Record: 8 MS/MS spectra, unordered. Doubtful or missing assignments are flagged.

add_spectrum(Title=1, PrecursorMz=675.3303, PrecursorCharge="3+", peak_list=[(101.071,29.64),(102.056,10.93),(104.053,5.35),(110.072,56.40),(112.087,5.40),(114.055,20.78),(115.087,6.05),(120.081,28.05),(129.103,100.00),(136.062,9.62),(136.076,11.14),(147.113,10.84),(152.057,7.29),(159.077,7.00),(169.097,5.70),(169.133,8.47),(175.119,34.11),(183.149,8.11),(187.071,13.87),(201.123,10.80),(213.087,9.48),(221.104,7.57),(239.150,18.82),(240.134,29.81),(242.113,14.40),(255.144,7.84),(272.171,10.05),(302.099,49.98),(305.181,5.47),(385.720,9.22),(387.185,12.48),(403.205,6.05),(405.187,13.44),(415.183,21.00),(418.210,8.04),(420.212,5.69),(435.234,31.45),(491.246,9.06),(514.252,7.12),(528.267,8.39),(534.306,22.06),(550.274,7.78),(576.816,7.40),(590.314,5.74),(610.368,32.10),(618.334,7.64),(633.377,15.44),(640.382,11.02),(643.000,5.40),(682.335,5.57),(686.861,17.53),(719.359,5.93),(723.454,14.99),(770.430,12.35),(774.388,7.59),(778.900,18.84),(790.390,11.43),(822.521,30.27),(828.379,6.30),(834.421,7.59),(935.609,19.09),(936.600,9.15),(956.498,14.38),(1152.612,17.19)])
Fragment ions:
175.119 y1
435.234 y3
534.306 y4
633.377 y5
770.430 y6
385.720 y6²⁺
956.498 y8
1152.612 y10
576.816 y10²⁺
114.055 b1
242.113 b2
418.210 y3-NH3
618.334 y11-H3PO4²⁺
686.861 y12-H3PO4²⁺
778.900 y14-H3PO4²⁺
774.388 b7-H3PO4
101.071 imm(Q)
102.056 imm(E)
110.072 imm(H)
112.087 imm(R-NH3)
136.076 imm(Y)
ID: (ac)-AQKPSHT(ph)PVGEHVVPYR
Estimated confidence: 99%
Could also be: none in contention
PTMs: acetylation on the N-terminus and phosphorylation on T7
Monoisotopic mass: 2022.9677 Da
Precursor error: +0.7 ppm
Backbone bonds with an ion: 9 of 16
Protein's organism: Neurospora crassa
Observed mass: 2022.969 Da

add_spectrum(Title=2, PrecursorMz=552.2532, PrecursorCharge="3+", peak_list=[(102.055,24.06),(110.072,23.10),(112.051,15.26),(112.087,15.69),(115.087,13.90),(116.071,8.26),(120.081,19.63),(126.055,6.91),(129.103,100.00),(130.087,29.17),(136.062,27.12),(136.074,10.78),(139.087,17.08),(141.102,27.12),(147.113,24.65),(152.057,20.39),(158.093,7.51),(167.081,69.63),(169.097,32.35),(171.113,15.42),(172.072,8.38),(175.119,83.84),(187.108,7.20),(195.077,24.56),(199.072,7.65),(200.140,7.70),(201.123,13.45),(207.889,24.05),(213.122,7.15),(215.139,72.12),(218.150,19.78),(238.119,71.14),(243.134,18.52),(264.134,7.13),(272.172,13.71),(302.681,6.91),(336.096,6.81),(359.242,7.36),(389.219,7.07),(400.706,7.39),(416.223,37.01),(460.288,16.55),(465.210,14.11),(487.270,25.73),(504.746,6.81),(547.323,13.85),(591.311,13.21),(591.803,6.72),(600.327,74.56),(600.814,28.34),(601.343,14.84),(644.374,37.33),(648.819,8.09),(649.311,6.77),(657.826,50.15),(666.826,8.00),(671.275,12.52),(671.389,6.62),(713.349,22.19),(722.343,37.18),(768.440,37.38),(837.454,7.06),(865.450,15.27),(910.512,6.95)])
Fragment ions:
175.119 y1
359.242 y3
460.288 y4
547.323 y5
644.374 y6
243.134 b2
158.093 y1-NH3
657.826 y12-H3PO4²⁺
722.343 y13-H3PO4²⁺
215.139 a2
102.055 imm(E)
112.087 imm(R-NH3)
ID: LEDNRTDS(ph)PSTAIR
Estimated confidence: 90%
Could also be: LEDNRT(ph)DSPSTAIR 5%
PTMs: phosphorylation on S8
Monoisotopic mass: 1653.7359 Da
Precursor error: +1.1 ppm
Backbone bonds with an ion: 6 of 13
Protein's organism: Neurospora crassa
Observed mass: 1653.738 Da

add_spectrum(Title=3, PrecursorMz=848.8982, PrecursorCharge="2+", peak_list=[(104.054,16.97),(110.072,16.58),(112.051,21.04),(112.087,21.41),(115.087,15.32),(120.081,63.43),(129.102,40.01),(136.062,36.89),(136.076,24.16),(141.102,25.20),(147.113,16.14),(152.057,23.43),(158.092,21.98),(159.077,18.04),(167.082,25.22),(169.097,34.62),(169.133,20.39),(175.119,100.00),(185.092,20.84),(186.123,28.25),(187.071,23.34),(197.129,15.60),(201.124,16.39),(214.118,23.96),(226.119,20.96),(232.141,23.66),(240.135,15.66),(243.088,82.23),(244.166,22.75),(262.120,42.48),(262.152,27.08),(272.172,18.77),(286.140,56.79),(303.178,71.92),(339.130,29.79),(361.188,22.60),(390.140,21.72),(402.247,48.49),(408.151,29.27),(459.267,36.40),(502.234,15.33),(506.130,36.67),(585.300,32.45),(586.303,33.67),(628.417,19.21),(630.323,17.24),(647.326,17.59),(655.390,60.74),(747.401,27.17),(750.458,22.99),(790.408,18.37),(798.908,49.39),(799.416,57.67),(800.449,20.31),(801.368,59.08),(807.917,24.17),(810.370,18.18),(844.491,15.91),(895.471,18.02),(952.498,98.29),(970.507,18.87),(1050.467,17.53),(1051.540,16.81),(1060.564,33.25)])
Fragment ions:
175.119 y1
232.141 y2
303.178 y3
402.247 y4
459.267 y5
655.390 y7
1050.467 y12
187.071 b2
286.140 b3
158.092 y1-NH3
895.471 y11-H3PO4
952.498 y12-H3PO4
159.077 a2
799.416 p-H3PO4²⁺
214.118 int(VGG)
361.188 int(VFN)
112.087 imm(R-NH3)
120.081 imm(F)
ID: ADVFNVGGGGS(ph)PVGVAGR via the M+1 peak
Estimated confidence: 90%
Could also be: none in contention
PTMs: phosphorylation on S11
Monoisotopic mass: 1694.7777 Da
Backbone bonds with an ion: 9 of 17
Observed mass: 1695.782 Da (M+1 peak)

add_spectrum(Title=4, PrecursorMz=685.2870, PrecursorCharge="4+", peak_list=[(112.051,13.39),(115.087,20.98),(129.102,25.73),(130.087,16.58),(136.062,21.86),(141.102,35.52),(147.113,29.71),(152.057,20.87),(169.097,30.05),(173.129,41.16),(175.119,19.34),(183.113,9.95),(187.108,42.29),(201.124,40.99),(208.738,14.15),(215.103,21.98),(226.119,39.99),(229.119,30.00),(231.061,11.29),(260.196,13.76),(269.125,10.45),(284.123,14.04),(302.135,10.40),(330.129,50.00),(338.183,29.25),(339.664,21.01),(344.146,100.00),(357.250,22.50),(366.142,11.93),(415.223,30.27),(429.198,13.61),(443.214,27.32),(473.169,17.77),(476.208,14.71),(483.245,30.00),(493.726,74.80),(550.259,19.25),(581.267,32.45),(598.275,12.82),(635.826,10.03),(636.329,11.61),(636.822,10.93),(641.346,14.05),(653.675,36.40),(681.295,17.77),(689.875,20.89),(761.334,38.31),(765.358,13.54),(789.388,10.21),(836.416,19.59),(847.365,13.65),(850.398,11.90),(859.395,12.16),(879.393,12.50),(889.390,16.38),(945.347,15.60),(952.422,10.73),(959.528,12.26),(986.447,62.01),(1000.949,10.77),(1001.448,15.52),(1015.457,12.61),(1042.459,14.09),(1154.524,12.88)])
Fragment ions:
175.119 y1
483.245 y4
598.275 y5
761.334 y6
889.390 y7
986.447 y8
493.726 y8²⁺
229.119 b2
344.146 b3
443.214 b4
201.124 a2
415.223 a4
284.123 int(PAD)
330.129 int(DDV)
429.198 int(DDVV)
ID: IDDVVPADGDRS(ph)PS(ph)PAPQYDNHGR
Estimated confidence: 90%
Could also be: none in contention
PTMs: phosphorylation on S12 and phosphorylation on S14
Monoisotopic mass: 2737.1171 Da
Precursor error: +0.7 ppm
Backbone bonds with an ion: 9 of 23
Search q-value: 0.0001
Protein's organism: Neurospora crassa
Observed mass: 2737.119 Da

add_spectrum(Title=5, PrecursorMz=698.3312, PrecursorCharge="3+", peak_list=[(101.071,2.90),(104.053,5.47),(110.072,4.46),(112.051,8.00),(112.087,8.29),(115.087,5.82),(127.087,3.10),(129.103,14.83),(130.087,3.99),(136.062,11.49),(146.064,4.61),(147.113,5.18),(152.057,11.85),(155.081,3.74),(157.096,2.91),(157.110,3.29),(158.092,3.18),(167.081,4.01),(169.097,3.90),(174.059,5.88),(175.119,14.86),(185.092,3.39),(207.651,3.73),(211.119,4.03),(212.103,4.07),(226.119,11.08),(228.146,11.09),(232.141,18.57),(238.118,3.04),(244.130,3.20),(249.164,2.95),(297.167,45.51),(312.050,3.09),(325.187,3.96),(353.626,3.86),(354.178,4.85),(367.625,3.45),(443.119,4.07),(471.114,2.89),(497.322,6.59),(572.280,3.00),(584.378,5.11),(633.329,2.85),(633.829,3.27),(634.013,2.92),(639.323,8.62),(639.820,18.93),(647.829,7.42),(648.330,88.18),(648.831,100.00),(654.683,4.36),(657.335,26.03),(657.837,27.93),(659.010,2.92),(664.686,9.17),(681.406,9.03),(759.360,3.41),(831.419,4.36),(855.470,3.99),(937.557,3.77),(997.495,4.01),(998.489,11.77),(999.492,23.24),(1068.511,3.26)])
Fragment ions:
175.119 y1
497.322 y4
249.164 y4²⁺
681.406 y6
855.470 y8
174.059 b1
157.110 y1-H2O
158.092 y1-NH3
146.064 a1
104.053 imm(M)
112.087 imm(R-NH3)
ID: (ac)-MDKSPNITAS(ph)ASSPSPPKR
Estimated confidence: 40%
Could also be: (ac)-MDKS(ph)PNITASASSPSPPKR 20%; (ac)-MDKSPNIT(ph)ASASSPSPPKR 15%; (ac)-MDKSPNITASASS(ph)PSPPKR 10%; other 15%
Protein's organism: Neurospora crassa
Observed mass: 2091.972 Da

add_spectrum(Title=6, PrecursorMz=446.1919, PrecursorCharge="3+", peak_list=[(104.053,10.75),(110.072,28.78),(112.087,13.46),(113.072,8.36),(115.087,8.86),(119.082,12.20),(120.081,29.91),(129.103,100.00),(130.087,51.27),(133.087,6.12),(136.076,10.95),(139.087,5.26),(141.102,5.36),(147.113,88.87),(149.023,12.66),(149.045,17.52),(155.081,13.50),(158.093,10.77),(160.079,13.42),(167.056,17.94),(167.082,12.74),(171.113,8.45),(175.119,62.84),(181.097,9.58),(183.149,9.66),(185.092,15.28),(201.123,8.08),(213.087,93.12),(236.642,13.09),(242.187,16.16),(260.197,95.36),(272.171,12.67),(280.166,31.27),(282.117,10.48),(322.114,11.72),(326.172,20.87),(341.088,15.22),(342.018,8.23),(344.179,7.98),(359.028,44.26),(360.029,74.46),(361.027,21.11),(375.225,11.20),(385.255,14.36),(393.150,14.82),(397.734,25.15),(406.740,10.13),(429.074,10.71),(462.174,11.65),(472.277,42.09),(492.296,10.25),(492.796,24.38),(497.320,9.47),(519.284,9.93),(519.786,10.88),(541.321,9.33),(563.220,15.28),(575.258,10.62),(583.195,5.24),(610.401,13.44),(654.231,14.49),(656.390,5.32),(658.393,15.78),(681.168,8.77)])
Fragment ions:
147.113 y1
260.197 y2
375.225 y3
472.277 y4
236.642 y4²⁺
681.168 b5
341.088 b5²⁺
129.103 y1-H2O
130.087 y1-NH3
242.187 y2-H2O
583.195 b5-H3PO4
654.231 b6-H3PO4
326.172 int(LPD)
110.072 imm(H)
ID: T(ph)C(cam)SHDALPDLK
Estimated confidence: 50%
Could also be: TC(cam)S(ph)HDALPDLK 50%
Protein's organism: Neurospora crassa
Observed mass: 1335.554 Da

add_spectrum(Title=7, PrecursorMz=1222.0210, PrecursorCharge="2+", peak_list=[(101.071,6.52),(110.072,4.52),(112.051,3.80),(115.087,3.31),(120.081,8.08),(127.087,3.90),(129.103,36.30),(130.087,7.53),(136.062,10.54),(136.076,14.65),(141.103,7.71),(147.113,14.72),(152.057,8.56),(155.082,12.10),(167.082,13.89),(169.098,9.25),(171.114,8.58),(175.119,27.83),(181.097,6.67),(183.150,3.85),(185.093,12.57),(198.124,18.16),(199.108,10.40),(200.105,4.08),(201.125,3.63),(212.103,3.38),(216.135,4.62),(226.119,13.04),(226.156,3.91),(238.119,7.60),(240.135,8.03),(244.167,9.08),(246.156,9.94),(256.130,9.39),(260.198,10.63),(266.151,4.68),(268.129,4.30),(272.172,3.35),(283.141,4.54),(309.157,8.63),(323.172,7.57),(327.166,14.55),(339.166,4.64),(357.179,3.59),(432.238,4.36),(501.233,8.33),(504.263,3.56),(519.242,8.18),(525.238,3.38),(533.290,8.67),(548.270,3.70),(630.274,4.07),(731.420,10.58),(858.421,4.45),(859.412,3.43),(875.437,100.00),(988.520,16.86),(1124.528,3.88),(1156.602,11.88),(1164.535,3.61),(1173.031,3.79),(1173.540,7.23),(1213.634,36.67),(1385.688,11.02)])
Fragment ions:
175.119 y1
246.156 y2
432.238 y3
533.290 y4
875.437 y8
988.520 y9
1156.602 y11
1213.634 y12
1385.688 y14
519.242 b5
501.233 b5-H2O
630.274 b6-H2O
1173.031 p-H3PO4²⁺
226.119 int(GPA)
1173.540 p-H3PO4²⁺ 13C
ID: SSSKEES(ph)ENGDGPALPSSATWAR
Estimated confidence: 75%
Could also be: S(ph)SSKEESENGDGPALPSSATWAR 10%; other 15%
Protein's organism: Neurospora crassa
Observed mass: 2442.027 Da

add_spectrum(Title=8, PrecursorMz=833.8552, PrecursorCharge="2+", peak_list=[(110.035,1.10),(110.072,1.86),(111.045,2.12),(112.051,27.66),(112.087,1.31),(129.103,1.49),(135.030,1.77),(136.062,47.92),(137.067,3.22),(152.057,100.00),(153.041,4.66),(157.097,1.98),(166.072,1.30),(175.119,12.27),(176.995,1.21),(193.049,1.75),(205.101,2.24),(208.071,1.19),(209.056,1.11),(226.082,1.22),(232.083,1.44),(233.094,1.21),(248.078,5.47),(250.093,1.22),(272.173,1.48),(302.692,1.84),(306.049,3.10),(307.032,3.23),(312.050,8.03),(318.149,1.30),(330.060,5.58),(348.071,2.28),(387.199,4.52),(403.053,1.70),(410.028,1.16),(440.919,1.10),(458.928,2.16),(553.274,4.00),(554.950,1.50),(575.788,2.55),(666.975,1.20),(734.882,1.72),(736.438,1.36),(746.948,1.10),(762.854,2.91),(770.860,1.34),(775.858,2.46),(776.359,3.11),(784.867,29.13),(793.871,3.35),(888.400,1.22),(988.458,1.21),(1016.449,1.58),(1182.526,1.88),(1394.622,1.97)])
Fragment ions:
175.119 y1
387.199 y3
233.094 b2
888.400 b8
1016.449 b9
553.274 y5-H3PO4
575.788 y10-H3PO4²⁺
1182.526 b11-H3PO4
1394.622 b13-H3PO4
205.101 a2
988.458 a9
784.867 p-H3PO4²⁺
112.087 imm(R-NH3)
ID: TMGEAQNRQPS(ph)PDR
Estimated confidence: 90%
Could also be: none in contention
PTMs: phosphorylation on S11
Monoisotopic mass: 1665.6930 Da
Precursor error: +1.7 ppm
Backbone bonds with an ion: 5 of 13
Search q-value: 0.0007
Protein's organism: Neurospora crassa
Observed mass: 1665.696 Da

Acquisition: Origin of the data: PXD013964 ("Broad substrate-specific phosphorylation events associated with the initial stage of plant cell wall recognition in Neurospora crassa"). Organism(s): Neurospora crassa. The digesting enzyme was trypsin. What were the spectra measured on? Q Exactive.